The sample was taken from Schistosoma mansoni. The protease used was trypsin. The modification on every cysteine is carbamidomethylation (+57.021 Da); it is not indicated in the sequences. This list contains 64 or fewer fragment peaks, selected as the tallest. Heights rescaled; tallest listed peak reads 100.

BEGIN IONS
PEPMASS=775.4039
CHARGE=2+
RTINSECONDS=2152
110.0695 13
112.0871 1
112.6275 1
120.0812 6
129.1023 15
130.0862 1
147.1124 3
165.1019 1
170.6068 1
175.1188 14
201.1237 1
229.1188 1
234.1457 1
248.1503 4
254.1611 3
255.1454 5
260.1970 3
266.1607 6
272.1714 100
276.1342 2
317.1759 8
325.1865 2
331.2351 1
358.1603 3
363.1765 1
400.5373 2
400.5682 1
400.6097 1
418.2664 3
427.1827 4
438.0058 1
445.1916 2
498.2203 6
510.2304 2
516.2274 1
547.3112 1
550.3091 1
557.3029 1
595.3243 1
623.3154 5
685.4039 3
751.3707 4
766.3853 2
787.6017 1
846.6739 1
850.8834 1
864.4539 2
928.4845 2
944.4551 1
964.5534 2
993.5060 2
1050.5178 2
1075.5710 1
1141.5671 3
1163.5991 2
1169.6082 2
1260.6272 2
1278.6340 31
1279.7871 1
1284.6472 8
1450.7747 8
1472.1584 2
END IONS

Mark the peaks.
y1 +R	175.1188
y2 +P	272.1714
y5 +GID	557.3029
y10	1169.6082
y11 +D	1284.6472
b2 +HK	266.1607
b4 +DE	510.2304
b5 +I	623.3154
b6 +Q	751.3707
b7 +L	864.4539
b8 +E	993.5060
b9 +G	1050.5178
b10 +I	1163.5991
b11 +D	1278.6340
y2-H2O	254.1611
y2-NH3	255.1454
b2-H2O	248.1503
b3-H2O	363.1765
b11-H2O	1260.6272
precursor-H2O²⁺	766.3853
int. ID-CO	201.1237
int. ID	229.1188
int. DEI	358.1603
immonium H	110.0695
immonium R-NH3	112.0871

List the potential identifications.
HKDEIQLEGIDPR - secure

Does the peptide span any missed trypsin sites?
The count is 1, after K2.

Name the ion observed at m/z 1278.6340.
The peak at m/z 1278.6340 comes from b11, that is, the first 11 residues (HKDEIQLEGID), charge 1+.

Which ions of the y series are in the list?
y1, y2, y5, y10 and y11.